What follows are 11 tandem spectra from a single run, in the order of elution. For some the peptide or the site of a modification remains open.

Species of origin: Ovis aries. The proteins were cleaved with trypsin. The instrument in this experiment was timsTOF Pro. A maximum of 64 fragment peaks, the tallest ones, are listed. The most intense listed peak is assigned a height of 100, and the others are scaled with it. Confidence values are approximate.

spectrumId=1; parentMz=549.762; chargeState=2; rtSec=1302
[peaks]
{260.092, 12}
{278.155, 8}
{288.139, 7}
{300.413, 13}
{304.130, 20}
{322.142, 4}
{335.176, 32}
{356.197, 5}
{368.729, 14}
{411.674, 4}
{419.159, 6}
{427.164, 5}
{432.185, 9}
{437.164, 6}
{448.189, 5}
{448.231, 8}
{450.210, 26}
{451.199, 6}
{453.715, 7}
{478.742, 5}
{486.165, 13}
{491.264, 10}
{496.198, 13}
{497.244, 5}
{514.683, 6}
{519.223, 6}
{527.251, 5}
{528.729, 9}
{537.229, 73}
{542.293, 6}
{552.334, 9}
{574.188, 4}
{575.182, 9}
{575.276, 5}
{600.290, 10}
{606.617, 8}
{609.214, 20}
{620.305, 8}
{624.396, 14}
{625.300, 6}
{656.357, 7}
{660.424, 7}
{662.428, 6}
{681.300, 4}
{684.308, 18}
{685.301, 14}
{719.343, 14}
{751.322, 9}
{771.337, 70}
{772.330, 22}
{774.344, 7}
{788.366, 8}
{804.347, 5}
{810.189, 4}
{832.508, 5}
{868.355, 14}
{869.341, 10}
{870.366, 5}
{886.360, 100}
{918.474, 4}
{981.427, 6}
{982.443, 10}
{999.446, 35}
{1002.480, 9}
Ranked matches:
1. VLDSFSN[+0.9840]GMK (confident)
Chemical formula: C47H75N11O17S; Intensity explained: 51%; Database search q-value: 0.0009
Interpreted peaks:
278.155,y2
304.130,int. SFS-H2O
322.142,int. SFS
335.176,y3
450.210,y4
519.223,y5-H2O
537.229,y5
684.308,y6
771.337,y7
804.347,b8-NH3
868.355,y8-H2O
869.341,y8-NH3
886.360,y8
981.427,y9-H2O
999.446,y9

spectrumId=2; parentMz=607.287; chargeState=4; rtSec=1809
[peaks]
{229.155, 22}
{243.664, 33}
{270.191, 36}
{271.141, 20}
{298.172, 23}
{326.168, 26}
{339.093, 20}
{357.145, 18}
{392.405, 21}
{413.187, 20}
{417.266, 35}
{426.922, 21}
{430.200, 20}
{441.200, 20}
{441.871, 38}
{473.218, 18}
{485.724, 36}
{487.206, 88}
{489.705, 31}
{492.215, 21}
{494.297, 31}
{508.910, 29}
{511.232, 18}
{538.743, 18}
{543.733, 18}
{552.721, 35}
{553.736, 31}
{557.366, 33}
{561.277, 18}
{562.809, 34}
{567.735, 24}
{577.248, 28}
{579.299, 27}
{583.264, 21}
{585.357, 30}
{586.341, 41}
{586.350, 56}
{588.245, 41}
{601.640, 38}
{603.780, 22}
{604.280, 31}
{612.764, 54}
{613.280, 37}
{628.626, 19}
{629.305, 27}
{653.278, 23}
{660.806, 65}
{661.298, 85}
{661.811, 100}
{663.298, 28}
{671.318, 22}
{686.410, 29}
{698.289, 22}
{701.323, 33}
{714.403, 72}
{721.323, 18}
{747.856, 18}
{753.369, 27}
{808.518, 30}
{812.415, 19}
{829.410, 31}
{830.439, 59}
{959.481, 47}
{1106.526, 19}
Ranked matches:
1. LRFPAEDEFPDLSGHN[+0.9840]NHMAK (unlikely)
2. LRFPAEDEFPDLSGHNN[+0.9840]HMAK (unlikely)
Too few site-determining ions to place the modification firmly.
Interpreted peaks, taking the likeliest candidate:
270.191,b2
326.168,int. PDL
417.266,b3
441.200,y12³⁺
489.705,y9-H2O²⁺
583.264,y5-NH3
585.357,b5
603.780,y11-H2O²⁺
604.280,y11-H2O²⁺ isotope
612.764,y11²⁺
661.298,y12²⁺
698.289,y6-NH3
714.403,b6
829.410,b7

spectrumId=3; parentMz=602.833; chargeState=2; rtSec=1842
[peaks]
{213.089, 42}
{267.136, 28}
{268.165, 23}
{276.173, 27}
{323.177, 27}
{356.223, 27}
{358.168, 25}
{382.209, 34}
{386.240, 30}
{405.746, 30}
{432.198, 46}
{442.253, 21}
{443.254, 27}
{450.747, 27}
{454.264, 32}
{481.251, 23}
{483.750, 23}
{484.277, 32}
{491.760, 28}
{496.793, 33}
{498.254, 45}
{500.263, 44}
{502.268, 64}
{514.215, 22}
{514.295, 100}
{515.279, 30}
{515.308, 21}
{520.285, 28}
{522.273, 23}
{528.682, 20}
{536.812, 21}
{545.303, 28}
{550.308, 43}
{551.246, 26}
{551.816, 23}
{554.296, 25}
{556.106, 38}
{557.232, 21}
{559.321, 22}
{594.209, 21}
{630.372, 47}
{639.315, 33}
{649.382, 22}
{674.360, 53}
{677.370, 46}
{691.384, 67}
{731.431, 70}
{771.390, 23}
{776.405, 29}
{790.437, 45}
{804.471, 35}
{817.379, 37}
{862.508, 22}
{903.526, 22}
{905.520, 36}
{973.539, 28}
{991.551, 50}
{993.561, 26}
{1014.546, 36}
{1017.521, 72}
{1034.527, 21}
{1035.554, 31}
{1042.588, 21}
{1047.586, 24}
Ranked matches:
1. AVETLK[+43.0058]EMIK (possible)
Interpreted peaks:
432.198,int. K[+43.0058]EM
443.254,int. VETL
514.295,b5
520.285,y4
674.360,y5-NH3
691.384,y5
804.471,y6
905.520,y7

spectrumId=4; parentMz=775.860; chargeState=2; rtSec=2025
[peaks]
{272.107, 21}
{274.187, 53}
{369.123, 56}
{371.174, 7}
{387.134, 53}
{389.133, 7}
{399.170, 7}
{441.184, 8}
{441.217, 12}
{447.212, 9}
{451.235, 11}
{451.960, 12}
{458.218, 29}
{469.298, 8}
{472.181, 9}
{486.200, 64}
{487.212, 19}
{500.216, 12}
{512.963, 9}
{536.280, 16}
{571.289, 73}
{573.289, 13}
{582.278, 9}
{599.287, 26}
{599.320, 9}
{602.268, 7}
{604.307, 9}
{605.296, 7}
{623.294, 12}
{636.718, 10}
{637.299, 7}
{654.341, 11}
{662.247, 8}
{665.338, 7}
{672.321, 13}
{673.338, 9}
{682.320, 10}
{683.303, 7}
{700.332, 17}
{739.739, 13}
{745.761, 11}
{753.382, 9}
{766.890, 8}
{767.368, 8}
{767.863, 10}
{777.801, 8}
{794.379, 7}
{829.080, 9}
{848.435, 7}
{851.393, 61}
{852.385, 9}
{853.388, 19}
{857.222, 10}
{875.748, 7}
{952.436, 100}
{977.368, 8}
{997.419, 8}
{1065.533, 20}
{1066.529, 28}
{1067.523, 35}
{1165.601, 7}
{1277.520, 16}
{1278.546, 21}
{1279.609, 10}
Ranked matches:
1. C[+39.9949]KDVLTGEEFDVR (likely)
Interpreted peaks:
272.107,b2
274.187,y2
369.123,b3-H2O
387.134,b3
486.200,b4
536.280,y4
571.289,a5
599.287,b5
665.338,y5
682.320,b6-H2O
683.303,b6-NH3
700.332,b6
794.379,y6
851.393,y7
952.436,y8
997.419,b9-H2O
1065.533,y9
1277.520,b11
1279.609,y11

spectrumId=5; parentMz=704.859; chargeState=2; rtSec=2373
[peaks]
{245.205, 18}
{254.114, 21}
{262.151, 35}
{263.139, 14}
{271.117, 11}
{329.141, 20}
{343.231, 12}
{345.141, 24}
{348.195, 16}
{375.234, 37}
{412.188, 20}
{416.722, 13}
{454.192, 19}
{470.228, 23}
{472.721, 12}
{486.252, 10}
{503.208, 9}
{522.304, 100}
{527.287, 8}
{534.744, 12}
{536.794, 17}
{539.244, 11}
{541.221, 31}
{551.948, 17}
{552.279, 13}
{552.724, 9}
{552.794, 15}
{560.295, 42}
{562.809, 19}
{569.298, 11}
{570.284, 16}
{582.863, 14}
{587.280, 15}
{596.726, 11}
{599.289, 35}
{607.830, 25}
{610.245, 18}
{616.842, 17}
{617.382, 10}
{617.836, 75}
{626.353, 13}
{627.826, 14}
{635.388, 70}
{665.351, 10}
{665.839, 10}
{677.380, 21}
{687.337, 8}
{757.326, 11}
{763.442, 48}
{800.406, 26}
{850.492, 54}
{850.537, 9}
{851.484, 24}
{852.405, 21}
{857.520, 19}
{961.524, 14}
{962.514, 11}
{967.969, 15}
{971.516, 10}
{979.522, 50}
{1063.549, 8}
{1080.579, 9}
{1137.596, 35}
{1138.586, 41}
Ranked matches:
1. [+43.0058]-DLGTESQIFISR (probable)
Chemical formula: C60H97N17O22; Intensity explained: 48%; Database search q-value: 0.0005
Interpreted peaks:
254.114,b2-H2O
262.151,y2
329.141,b3
345.141,int. ESQ
348.195,int. FIS
375.234,y3
412.188,b4-H2O
522.304,y4
541.221,b5-H2O
560.295,y10-H2O²⁺
569.298,y10²⁺
616.842,y11-H2O²⁺
617.382,y5-H2O
635.388,y5
763.442,y6
850.492,y7
961.524,y8-H2O
979.522,y8
1063.549,y9-NH3
1080.579,y9
1137.596,y10

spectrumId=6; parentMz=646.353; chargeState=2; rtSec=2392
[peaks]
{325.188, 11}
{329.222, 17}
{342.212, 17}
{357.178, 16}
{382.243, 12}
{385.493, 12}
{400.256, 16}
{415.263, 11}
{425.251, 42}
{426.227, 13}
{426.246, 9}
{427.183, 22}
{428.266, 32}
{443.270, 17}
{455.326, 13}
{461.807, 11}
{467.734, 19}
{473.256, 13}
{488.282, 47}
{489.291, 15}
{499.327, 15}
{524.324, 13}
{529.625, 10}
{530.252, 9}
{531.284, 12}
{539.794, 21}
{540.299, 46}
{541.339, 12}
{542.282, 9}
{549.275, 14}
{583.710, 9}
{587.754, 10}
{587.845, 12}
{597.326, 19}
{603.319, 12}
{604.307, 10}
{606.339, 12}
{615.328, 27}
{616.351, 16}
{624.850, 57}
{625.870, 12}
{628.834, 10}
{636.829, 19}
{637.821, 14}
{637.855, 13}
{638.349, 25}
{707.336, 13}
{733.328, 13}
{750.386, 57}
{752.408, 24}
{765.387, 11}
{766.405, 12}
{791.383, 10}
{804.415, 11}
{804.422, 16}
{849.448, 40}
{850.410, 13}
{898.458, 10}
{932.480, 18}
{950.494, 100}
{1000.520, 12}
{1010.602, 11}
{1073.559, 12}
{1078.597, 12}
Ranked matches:
1. [+43.0058]-GLKTVFDEAIR (probable)
Chemical formula: C57H94N16O18; Intensity explained: 37%; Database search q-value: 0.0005
Interpreted peaks:
325.188,b3-NH3
342.212,b3
425.251,b4-H2O
426.227,b4-NH3
443.270,b4
488.282,y4
524.324,b5-H2O
531.284,y9-NH3²⁺
539.794,y9²⁺
603.319,y5
750.386,y6
804.422,b7
849.448,y7
932.480,y8-H2O
950.494,y8
1078.597,y9

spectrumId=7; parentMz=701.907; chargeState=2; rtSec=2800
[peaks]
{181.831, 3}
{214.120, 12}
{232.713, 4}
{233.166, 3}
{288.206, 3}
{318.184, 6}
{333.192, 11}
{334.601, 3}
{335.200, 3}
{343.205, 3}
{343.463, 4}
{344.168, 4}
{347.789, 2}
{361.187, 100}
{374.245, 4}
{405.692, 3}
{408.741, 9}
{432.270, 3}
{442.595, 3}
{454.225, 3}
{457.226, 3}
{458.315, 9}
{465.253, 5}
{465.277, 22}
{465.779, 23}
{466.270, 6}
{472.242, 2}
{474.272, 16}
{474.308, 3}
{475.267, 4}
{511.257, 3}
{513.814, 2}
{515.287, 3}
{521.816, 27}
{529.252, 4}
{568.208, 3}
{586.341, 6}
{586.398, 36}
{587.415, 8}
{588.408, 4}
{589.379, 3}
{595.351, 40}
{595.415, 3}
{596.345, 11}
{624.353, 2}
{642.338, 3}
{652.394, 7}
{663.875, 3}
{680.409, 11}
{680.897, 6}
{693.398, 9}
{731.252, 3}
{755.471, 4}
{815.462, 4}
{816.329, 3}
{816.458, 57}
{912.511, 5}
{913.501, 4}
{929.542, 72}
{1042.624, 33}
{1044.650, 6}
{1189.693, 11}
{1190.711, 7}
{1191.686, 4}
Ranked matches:
1. [+43.0058]-GLFIIDDKGILR (probable)
Chemical formula: C64H107N17O18; Intensity explained: 71%; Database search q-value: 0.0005
Interpreted peaks:
214.120,b2
288.206,y2
333.192,a3
361.187,b3
374.245,int. LFI
465.277,y8²⁺
465.779,y8²⁺ isotope
472.242,int. IDDK
474.272,b4
521.816,y9²⁺
586.341,y10-H2O²⁺
586.398,y5
595.351,y10²⁺
693.398,parent-NH3²⁺
816.458,y7
912.511,y8-NH3
929.542,y8
1042.624,y9
1189.693,y10

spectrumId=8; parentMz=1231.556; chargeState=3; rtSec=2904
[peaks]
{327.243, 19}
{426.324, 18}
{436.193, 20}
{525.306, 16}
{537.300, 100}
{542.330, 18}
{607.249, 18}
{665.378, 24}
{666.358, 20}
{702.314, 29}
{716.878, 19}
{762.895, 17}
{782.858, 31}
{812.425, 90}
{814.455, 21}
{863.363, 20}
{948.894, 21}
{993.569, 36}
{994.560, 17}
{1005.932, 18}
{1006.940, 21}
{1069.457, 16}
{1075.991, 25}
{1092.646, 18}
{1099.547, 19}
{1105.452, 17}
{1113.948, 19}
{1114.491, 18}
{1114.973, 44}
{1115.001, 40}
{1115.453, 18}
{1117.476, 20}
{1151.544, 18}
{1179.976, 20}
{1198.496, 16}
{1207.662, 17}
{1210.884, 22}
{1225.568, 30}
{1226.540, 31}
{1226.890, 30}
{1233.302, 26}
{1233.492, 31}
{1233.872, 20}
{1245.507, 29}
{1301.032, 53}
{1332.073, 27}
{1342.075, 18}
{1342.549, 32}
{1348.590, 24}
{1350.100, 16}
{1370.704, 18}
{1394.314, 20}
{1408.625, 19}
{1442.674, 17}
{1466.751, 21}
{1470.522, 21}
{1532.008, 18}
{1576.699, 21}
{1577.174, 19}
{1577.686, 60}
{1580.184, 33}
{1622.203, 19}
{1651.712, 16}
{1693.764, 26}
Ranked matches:
1. LLNLSPQNLVDC[+57.0215]VSENDGC[+57.0215]GGGYMTN[+0.9840]AFQYVQK (unlikely)
Interpreted peaks:
537.300,y4
782.858,y14²⁺
812.425,y6
948.894,y17²⁺
993.569,b9
1005.932,y18²⁺
1092.646,b10
1099.547,y9
1105.452,y20-NH3²⁺
1113.948,y20²⁺
1207.662,b11
1225.568,parent-H2O³⁺
1301.032,y23²⁺
1466.751,b13
1576.699,y28²⁺

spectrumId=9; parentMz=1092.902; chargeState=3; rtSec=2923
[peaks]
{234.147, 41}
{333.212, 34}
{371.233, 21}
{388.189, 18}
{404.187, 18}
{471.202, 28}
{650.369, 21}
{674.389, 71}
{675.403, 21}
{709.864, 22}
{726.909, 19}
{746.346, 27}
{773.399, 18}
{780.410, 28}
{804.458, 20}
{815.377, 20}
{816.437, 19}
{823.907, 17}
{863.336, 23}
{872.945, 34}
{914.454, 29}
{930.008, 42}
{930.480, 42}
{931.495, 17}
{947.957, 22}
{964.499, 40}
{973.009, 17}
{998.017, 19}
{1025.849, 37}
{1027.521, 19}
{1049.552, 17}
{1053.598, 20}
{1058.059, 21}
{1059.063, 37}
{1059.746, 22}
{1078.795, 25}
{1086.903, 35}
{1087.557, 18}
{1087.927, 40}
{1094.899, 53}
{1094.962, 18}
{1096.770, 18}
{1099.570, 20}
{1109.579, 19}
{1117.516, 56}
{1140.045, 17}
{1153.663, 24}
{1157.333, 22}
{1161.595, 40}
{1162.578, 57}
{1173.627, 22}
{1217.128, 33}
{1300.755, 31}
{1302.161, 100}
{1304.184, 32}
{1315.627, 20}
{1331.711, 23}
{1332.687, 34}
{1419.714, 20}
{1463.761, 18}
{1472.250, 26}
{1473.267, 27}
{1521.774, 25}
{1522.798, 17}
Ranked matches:
1. TVLGELGINRVFSN[+0.9840]GADLSGITEEQPLMVSK via the M+1 peak (likely)
2. TVLGELGIN[+0.9840]RVFSNGADLSGITEEQPLMVSK via the M+1 peak (unlikely)
Interpreted peaks, taking the likeliest candidate:
234.147,y2
333.212,y3
371.233,b4
650.369,b12²⁺
674.389,y6
709.864,y13²⁺
823.907,y15²⁺
872.945,b17²⁺
914.454,y8-NH3
931.495,y8
964.499,b19-NH3²⁺
973.009,b19²⁺
1049.552,b21-NH3²⁺
1053.598,b10
1058.059,b21²⁺
1086.903,parent-NH3³⁺
1099.570,b22-H2O²⁺
1161.595,y10
1331.711,y12
1472.250,b28²⁺
1521.774,b29²⁺

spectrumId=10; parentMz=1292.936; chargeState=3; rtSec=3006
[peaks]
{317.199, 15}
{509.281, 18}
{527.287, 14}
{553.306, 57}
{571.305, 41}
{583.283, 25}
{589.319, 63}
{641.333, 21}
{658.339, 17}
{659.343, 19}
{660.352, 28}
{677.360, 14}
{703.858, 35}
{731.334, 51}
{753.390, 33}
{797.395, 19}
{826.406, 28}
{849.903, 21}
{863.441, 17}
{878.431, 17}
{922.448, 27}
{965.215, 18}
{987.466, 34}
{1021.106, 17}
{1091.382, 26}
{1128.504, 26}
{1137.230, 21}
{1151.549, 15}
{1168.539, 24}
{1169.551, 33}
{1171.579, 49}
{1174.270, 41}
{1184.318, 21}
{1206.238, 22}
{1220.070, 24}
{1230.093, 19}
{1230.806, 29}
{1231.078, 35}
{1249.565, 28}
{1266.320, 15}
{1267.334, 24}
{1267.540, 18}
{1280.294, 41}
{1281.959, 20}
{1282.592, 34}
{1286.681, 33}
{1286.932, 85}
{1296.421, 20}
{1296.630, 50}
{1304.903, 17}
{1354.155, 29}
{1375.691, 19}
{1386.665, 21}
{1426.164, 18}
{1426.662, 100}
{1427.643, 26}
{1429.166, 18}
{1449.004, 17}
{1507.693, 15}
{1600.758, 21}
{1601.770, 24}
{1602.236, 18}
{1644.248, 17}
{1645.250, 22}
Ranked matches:
1. SSSLTLSWYGSSYDGGSAVQSYSVEIWDSVDKTWK via the M+1 peak (probable)
Chemical formula: C174H251N41O60; Intensity explained: 38%; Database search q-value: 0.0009
Interpreted peaks:
571.305,b6-H2O
589.319,b6
658.339,b7-H2O
659.343,y5-H2O
660.352,y5-H2O isotope
677.360,y5
703.858,y11²⁺
753.390,y12²⁺
878.431,y14²⁺
1151.549,b11-H2O
1169.551,b11
1171.579,y21²⁺
1220.070,y22-H2O²⁺
1286.932,parent-NH3³⁺
1354.155,y24²⁺
1426.164,y26²⁺
1426.662,y26²⁺ isotope
1507.693,y27²⁺
1600.758,y28²⁺
1644.248,y29²⁺

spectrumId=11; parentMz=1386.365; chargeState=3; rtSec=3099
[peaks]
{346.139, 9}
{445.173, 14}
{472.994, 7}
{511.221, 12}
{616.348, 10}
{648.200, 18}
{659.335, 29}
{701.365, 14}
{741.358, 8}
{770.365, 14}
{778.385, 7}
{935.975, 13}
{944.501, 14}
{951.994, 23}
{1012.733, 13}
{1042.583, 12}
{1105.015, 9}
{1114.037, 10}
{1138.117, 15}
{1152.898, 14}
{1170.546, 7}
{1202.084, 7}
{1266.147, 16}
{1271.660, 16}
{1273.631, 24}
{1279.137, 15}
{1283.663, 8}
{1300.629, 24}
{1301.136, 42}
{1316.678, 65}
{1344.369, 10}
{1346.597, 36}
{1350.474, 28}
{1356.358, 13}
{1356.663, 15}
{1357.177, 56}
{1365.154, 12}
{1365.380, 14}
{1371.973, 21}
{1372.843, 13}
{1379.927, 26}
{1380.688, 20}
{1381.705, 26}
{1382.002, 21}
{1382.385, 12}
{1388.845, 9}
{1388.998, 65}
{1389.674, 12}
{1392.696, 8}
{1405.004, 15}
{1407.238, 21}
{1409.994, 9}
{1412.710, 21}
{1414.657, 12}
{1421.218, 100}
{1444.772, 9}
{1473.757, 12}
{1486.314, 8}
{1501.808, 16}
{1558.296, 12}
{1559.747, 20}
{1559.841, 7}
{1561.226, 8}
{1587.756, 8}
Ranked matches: unknown